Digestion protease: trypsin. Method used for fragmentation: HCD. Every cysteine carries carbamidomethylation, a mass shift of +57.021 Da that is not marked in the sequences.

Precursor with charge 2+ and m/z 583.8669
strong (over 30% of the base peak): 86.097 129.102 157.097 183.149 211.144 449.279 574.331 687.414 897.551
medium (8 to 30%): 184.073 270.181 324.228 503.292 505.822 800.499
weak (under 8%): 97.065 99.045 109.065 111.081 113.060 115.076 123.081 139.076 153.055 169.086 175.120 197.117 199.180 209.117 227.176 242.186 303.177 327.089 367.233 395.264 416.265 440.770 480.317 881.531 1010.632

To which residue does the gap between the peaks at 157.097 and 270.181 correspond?
The distance between the peaks is 113.084, which fits the residue mass of leucine or isoleucine (L/I), 113.084.

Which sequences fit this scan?
[Carbamyl]-ILPLLASLQR
Probability correct: 0.99

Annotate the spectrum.
86.097: Imm-L/I; 129.102: a_1; 157.097: b_1; 175.120: y_1; 183.149: int(LP-28); 199.180: int(LL-28); 211.144: int(LP); 227.176: int(LL); 242.186: a_2; 270.181: b_2; 303.177: y_2; 324.228: int(LPL); 367.233: b_3; 395.264: int(PLLA); 416.265: y_3; 440.770: y_8-17^2; 449.279: y_8^2; 480.317: b_4; 503.292: y_4; 505.822: y_9^2; 574.331: y_5; 687.414: y_6; 800.499: y_7; 897.551: y_8; 1010.632: y_9

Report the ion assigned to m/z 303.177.
The peak at m/z 303.177 belongs to y_2, i.e. the last 2 residues (QR), charge 1+.

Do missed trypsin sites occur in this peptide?
None present.

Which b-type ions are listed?
b1, b2, b3 and b4.